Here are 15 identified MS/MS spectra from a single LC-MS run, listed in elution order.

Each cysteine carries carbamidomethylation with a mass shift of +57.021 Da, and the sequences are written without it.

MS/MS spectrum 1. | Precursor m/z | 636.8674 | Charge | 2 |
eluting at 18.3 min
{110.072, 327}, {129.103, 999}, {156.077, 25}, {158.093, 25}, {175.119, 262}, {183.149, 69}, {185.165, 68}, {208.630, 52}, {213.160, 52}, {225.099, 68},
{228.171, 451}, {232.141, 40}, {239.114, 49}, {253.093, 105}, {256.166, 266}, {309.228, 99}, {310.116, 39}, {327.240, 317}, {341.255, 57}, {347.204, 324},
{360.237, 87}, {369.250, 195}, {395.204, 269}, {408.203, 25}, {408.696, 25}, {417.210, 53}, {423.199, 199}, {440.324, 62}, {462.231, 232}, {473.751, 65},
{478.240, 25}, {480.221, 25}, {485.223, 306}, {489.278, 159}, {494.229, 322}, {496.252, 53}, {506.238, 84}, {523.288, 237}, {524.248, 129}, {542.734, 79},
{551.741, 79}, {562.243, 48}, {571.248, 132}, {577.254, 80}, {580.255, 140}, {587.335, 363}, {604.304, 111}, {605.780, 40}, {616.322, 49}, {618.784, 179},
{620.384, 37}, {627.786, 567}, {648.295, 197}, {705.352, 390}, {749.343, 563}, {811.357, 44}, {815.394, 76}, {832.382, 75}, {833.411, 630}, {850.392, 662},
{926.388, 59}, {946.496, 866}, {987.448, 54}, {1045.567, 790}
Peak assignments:
175.119: y_1
232.141: y_2
360.237: y_3
489.278: y_4
604.304: y_5
705.352: y_6
833.411: y_7
417.210: y_7++
946.496: y_8
473.751: y_8++
1045.567: y_9
523.288: y_9++
587.335: y_10++
228.171: b_2
327.240: b_3
440.324: b_4
158.093: y_1-NH3
815.394: y_7-H2O
408.203: y_7-H2O++
408.696: y_7-NH3++
309.228: b_3-H2O
185.165: internal VI-CO
213.160: internal VI
341.255: internal KVI
ID: VKVIQTDEKGR
Est. probability: 99%
Another precursor seems to contribute: LGDHTTADDATR, 2+, precursor 636.79. Ions: y_3 347.204, b_4 423.199, y_4 462.231, b_5 524.248, y_5 577.254, y_6 648.295, y_7 749.343, b_8 811.357, y_8 850.392, b_9 926.388, y_9 987.448

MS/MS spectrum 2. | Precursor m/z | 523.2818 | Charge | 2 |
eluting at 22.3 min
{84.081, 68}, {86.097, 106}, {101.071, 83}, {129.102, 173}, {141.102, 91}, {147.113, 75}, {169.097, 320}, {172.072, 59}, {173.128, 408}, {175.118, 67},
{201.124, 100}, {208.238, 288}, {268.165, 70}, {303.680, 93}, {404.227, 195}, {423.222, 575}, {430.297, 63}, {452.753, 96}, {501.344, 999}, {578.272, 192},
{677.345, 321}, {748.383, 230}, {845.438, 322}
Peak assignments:
147.113: y_1
677.345: y_7
748.383: y_8
845.438: y_9
423.222: y_9++
201.124: b_2
129.102: y_1-H2O
173.128: a_2
141.102: internal PA-CO
169.097: internal PA
268.165: internal VPA
84.081: imm(K-NH3)
ID: TVPAVADSSAK
Est. probability: 99%

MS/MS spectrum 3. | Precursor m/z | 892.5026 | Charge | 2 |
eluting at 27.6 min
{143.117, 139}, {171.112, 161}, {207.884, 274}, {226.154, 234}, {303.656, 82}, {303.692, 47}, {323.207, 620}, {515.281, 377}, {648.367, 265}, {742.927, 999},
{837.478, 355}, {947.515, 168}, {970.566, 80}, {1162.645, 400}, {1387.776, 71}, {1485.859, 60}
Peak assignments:
515.281: y_5
837.478: y_8
1162.645: y_11
1387.776: y_13
742.927: y_14++
171.112: b_2
947.515: b_9
143.117: a_2
226.154: internal PK
323.207: internal PPK
648.367: internal PPKPVE
ID: AVEPPKPVEPPKPAEAK
Est. probability: 90%

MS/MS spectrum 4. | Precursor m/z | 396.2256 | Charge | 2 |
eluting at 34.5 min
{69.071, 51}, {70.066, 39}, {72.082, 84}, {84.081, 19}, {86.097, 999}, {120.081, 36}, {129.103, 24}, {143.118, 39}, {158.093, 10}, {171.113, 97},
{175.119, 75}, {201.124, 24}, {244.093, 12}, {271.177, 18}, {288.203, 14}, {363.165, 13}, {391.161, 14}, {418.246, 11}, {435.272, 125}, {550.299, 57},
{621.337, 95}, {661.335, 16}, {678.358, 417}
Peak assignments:
175.119: y_1
288.203: y_2
435.272: y_3
550.299: y_4
621.337: y_5
678.358: y_6
171.113: b_2
158.093: y_1-NH3
271.177: y_2-NH3
418.246: y_3-NH3
661.335: y_6-NH3
143.118: a_2
244.093: internal GAD
391.161: internal GADF
86.097: imm(L/I)
120.081: imm(F)
ID: IGADFLR
Est. probability: 99%

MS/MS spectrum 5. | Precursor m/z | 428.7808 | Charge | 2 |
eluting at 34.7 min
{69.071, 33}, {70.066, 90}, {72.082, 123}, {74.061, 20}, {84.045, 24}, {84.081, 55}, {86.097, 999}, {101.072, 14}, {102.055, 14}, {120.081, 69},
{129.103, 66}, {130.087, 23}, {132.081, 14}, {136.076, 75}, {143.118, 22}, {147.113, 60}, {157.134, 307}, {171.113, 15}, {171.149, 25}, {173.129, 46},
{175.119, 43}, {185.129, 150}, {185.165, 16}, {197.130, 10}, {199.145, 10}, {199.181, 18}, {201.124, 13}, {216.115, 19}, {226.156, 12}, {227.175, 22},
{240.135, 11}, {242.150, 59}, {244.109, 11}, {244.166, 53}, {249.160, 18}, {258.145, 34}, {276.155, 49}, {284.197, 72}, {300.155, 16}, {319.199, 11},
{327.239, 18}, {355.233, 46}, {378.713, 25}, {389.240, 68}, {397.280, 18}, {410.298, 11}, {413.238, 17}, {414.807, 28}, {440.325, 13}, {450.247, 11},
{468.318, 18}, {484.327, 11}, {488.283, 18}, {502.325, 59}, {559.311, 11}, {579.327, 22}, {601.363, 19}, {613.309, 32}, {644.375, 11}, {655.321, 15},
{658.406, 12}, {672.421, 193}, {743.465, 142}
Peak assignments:
147.113: y_1
276.155: y_2
389.240: y_3
502.325: y_4
743.465: y_7
185.129: b_2
242.150: b_3
355.233: b_4
468.318: b_5
129.103: y_1-H2O
130.087: y_1-NH3
258.145: y_2-H2O
157.134: a_2
327.239: a_4
440.325: a_5
143.118: internal GI-CO
171.113: internal GI
199.181: internal IL-CO
227.175: internal IL
284.197: internal GIL
397.280: internal GILL
84.045: imm(E-H2O)
84.081: imm(K-NH3)
86.097: imm(L/I)
102.055: imm(E)
ID: IAGILLEK
Est. probability: 99%

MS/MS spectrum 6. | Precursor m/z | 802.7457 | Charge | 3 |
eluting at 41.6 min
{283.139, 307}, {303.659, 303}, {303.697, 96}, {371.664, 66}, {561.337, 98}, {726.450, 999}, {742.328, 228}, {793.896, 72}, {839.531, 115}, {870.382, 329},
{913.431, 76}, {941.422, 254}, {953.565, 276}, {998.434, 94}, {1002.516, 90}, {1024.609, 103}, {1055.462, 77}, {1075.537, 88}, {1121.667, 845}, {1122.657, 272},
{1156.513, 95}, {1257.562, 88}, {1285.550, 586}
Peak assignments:
726.450: y_8
839.531: y_9
953.565: y_10
1024.609: y_11
1121.667: y_12
561.337: y_12++
742.328: b_8
371.664: b_8++
870.382: b_9
941.422: b_10
998.434: b_11
1055.462: b_12
1156.513: b_13
1285.550: b_14
913.431: a_10
1257.562: a_14
283.139: internal PAN
ID: GGGRPDMAQAGGTEPANLPAALAGVK
Est. probability: 90%

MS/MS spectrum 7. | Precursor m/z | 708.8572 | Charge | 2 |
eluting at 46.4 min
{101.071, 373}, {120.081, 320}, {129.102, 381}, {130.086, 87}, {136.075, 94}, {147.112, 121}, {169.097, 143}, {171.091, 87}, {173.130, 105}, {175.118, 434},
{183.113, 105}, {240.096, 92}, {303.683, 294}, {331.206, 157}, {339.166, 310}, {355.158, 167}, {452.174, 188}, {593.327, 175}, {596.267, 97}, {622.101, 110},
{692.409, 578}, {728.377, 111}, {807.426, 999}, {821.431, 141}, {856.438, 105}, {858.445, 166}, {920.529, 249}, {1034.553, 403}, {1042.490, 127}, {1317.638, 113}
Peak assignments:
147.112: y_1
593.327: y_5
821.431: y_7
339.166: b_3
596.267: b_5
129.102: y_1-H2O
130.086: y_1-NH3
183.113: a_2
101.071: imm(Q)
120.081: imm(F)
ID: [-17.0265]-QVQQEEVFDAIK
Est. probability: 90%

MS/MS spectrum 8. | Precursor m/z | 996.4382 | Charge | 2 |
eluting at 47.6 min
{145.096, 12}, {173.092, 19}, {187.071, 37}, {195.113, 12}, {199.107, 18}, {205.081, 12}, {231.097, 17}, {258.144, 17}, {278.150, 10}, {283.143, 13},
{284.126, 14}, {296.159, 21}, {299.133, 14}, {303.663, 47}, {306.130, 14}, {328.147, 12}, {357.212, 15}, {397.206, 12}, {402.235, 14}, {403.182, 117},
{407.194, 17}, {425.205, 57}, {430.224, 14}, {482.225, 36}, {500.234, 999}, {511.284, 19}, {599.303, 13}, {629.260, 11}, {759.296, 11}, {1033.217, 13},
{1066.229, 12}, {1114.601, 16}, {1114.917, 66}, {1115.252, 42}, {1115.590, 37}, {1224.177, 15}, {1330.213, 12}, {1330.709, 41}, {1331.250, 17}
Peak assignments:
205.081: y_2
306.130: y_3
403.182: y_4
500.234: y_5
599.303: y_6
187.071: y_2-H2O
482.225: y_5-H2O
283.143: a_2
195.113: internal PP
199.107: internal PT
231.097: internal TE
278.150: internal PPT-H2O
296.159: internal PPT
328.147: internal PTE
407.194: internal SGYV
425.205: internal PPTE
ID: YFFGEGADQASGYVPPTEG
Est. probability: 90%

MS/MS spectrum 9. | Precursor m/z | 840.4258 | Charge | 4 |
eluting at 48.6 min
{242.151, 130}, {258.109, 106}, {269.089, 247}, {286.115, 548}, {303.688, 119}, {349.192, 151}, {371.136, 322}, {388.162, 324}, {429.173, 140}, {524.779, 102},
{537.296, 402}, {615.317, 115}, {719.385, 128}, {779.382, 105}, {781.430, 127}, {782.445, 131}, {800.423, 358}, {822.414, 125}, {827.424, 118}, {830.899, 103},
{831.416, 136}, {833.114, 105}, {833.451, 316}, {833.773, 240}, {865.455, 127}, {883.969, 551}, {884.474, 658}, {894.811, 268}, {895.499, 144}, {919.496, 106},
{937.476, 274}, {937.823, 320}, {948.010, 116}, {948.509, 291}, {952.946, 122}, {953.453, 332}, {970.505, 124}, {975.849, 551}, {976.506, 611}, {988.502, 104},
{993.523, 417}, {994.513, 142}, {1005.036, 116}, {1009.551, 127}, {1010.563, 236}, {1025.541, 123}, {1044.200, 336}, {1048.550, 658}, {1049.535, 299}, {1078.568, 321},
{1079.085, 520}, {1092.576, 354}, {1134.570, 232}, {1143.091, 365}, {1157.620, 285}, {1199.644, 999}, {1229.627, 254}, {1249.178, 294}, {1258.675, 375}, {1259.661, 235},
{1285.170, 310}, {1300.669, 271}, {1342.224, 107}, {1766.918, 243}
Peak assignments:
349.192: y_3
865.455: y_7
993.523: y_8
1766.918: y_15
883.969: y_15++
948.010: y_16++
1005.036: y_17++
1078.568: y_18++
719.385: y_18+++
1143.091: y_19++
1199.644: y_20++
1249.178: y_21++
833.114: y_21+++
1342.224: y_23++
937.823: y_25+++
1044.200: y_28+++
286.115: b_3
976.506: y_8-NH3
1134.570: y_19-NH3++
269.089: b_3-NH3
258.109: internal ADA
388.162: internal QQM
884.474: y_15++ M+1
ID: NNGFDGADAVLEFNKPQQVAHIQFLQQMAK
Est. probability: 90%

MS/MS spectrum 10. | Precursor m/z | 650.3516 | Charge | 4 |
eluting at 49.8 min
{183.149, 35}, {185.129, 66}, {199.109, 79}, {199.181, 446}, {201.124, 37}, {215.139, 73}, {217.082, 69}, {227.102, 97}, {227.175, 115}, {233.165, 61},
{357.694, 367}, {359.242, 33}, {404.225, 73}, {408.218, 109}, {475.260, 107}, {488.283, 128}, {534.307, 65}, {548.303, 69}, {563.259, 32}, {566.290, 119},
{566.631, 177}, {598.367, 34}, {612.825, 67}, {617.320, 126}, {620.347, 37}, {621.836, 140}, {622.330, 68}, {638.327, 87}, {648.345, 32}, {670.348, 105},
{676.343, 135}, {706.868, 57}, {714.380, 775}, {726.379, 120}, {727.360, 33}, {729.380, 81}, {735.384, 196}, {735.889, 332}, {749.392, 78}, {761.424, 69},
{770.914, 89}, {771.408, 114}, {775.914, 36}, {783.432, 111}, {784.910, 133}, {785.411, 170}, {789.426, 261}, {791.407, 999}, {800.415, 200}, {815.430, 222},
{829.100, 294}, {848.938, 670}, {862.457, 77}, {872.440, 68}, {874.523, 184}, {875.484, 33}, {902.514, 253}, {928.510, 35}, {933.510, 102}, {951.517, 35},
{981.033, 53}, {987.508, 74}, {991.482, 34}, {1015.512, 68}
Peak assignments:
404.225: y_3
475.260: y_4
638.327: y_5
872.440: y_7
621.836: y_10++
735.889: y_12++
800.415: y_13++
848.938: y_14++
566.290: y_14+++
1015.512: y_17++
729.380: y_18+++
791.407: y_20+++
829.100: y_21+++
227.175: b_2
789.426: b_7
902.514: b_8
981.033: b_17++
714.380: b_6-H2O
357.694: b_6-H2O++
771.408: b_7-H2O
612.825: b_11-NH3++
670.348: b_12-NH3++
199.181: a_2
185.129: internal IA
199.109: internal PE-CO
215.139: internal IT
227.102: internal PE
ID: IIADRYGIPELDRITSFYATQR
Est. probability: 99%

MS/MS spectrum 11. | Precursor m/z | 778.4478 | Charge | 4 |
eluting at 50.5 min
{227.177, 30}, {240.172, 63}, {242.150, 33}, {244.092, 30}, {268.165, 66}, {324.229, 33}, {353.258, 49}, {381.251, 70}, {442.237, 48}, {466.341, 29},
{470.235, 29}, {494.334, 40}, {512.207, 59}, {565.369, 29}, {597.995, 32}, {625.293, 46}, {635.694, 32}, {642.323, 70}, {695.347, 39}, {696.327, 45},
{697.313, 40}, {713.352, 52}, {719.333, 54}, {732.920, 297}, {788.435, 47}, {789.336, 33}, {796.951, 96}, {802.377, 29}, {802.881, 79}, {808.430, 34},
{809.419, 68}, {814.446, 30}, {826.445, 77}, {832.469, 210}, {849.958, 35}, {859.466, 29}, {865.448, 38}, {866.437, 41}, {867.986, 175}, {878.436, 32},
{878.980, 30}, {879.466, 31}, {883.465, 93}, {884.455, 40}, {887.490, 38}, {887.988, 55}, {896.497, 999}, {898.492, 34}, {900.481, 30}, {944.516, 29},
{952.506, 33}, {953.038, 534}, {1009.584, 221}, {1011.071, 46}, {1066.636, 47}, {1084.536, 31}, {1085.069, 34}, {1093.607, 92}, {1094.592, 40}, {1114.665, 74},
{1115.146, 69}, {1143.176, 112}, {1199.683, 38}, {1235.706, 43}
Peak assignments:
732.920: y_13++
796.951: y_14++
832.469: y_15++
867.986: y_16++
896.497: y_17++
597.995: y_17+++
953.038: y_18++
635.694: y_18+++
1009.584: y_19++
1114.665: y_21++
1143.176: y_22++
642.323: b_7
713.352: b_8
826.445: b_9
883.465: b_10
1093.607: b_12
788.435: y_14-NH3++
859.466: y_16-NH3++
887.490: y_17-H2O++
887.988: y_17-NH3++
944.516: y_18-NH3++
512.207: b_6-NH3
625.293: b_7-NH3
695.347: b_8-H2O
696.327: b_8-NH3
808.430: b_9-H2O
809.419: b_9-NH3
865.448: b_10-H2O
866.437: b_10-NH3
227.177: internal IL
242.150: internal AIG
268.165: internal IGP
324.229: internal PIL
381.251: internal IGPI
494.334: internal PILLG
565.369: internal PILLGA
ID: TAAGNNIAIGPILLGAAQPVHVLTESATVRR
Est. probability: 90%

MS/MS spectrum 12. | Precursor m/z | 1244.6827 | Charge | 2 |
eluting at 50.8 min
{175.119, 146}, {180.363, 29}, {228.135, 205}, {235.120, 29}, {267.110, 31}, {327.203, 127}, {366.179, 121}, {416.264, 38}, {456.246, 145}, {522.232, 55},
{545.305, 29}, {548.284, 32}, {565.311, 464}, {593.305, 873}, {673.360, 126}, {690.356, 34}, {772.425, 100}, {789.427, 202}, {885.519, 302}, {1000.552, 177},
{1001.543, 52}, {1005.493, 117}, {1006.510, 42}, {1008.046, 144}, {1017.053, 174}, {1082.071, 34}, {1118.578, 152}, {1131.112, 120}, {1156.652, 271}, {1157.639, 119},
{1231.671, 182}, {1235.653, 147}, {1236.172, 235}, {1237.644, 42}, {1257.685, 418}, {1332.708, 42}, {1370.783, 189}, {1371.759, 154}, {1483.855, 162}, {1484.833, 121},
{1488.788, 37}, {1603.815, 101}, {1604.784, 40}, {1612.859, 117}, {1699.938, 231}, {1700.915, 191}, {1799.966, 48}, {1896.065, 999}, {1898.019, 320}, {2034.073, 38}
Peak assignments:
175.119: y_1
416.264: y_3
545.305: y_4
673.360: y_5
772.425: y_6
885.519: y_7
1000.552: y_8
1156.652: y_10
1257.685: y_11
1370.783: y_12
1483.855: y_13
1612.859: y_14
1699.938: y_15
1896.065: y_17
1017.053: y_18++
1131.112: y_20++
228.135: b_2
327.203: b_3
456.246: b_4
593.305: b_5
690.356: b_6
789.427: b_7
1005.493: b_9
1118.578: b_10
1231.671: b_11
1332.708: b_12
1488.788: b_14
1603.815: b_15
1157.639: b_21++
1008.046: y_18-H2O++
565.311: a_5
1235.653: p-H2O++
1236.172: p-NH3++
235.120: internal HP
267.110: internal EH
366.179: internal VEH
ID: VQVEHPVSELITGVDIVQEQIR
Est. probability: 99%

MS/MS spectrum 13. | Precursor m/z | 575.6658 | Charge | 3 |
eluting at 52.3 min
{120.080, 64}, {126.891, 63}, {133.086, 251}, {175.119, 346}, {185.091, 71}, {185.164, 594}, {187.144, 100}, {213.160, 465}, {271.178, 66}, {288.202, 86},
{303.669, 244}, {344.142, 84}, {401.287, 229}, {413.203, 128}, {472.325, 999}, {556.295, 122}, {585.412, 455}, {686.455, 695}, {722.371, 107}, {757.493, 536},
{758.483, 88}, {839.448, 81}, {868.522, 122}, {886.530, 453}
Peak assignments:
175.119: y_1
288.202: y_2
401.287: y_3
472.325: y_4
585.412: y_5
686.455: y_6
757.493: y_7
886.530: y_8
213.160: b_2
556.295: b_5
839.448: b_8
271.178: y_2-NH3
868.522: y_8-H2O
722.371: b_7-H2O
185.164: a_2
185.091: internal PS
413.203: internal EPSV
ID: VLVDEPSVEATIAILR
Est. probability: 99%

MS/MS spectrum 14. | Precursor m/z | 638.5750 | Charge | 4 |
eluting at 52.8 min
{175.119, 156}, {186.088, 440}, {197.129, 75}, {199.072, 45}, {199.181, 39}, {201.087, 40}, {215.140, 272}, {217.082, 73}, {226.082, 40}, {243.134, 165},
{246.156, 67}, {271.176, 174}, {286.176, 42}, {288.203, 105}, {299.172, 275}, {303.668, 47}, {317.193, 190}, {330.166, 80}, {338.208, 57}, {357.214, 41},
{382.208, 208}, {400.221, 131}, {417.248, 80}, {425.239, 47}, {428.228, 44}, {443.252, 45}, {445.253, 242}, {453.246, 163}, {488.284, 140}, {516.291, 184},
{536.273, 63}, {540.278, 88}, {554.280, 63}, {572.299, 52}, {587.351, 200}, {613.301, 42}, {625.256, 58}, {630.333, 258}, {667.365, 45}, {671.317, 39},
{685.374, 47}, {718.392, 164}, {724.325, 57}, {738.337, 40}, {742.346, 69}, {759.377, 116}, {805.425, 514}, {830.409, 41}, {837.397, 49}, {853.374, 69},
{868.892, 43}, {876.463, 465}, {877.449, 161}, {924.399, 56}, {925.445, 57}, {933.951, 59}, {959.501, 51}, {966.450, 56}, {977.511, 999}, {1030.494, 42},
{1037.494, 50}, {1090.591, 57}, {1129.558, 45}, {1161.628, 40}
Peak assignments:
175.119: y_1
246.156: y_2
317.193: y_3
445.253: y_4
516.291: y_5
630.333: y_6
759.377: y_7
830.409: y_8
1030.494: y_10
933.951: y_18++
243.134: b_2
443.252: b_4
572.299: b_5
685.374: b_6
1129.558: b_10
428.228: y_4-NH3
613.301: y_6-NH3
742.346: y_7-NH3
868.892: y_17-NH3++
925.445: y_18-NH3++
338.208: b_3-H2O
425.239: b_4-H2O
554.280: b_5-H2O
667.365: b_6-H2O
215.140: a_2
330.166: internal LSE
ID: ELLSEILSDEGHVVEAAENAQAAR
Est. probability: 99%

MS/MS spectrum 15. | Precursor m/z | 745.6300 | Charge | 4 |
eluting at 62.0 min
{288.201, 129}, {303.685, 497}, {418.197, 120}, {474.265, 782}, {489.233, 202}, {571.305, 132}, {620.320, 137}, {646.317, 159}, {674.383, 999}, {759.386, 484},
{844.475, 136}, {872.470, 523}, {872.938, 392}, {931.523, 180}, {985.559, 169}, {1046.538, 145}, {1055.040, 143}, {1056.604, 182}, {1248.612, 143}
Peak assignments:
288.201: y_2
474.265: y_4
674.383: y_6
844.475: y_8
931.523: y_9
1046.538: y_10
571.305: b_6
1248.612: b_12
ID: AALDSIAYQSLDVLAAMEADSGISIGELR
Est. probability: 90%

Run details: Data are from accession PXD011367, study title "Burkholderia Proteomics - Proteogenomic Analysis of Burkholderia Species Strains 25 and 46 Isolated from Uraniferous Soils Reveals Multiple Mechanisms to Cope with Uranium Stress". Taxonomy: Burkholderia sp. H5.7(2011). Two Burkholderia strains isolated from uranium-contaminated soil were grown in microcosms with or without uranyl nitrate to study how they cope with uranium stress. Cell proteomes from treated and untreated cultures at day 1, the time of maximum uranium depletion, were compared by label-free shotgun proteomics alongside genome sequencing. Conditions of this sample: strain: SRS-46; genome: SAMN08567954; material: cells; treatment: untreated (no uranium); dose: 0 µM uranium; time: 1 day; medium: 4 M medium with 0.04% yeast extract. Enzymatic digestion was performed using trypsin. MS instrument: Q Exactive.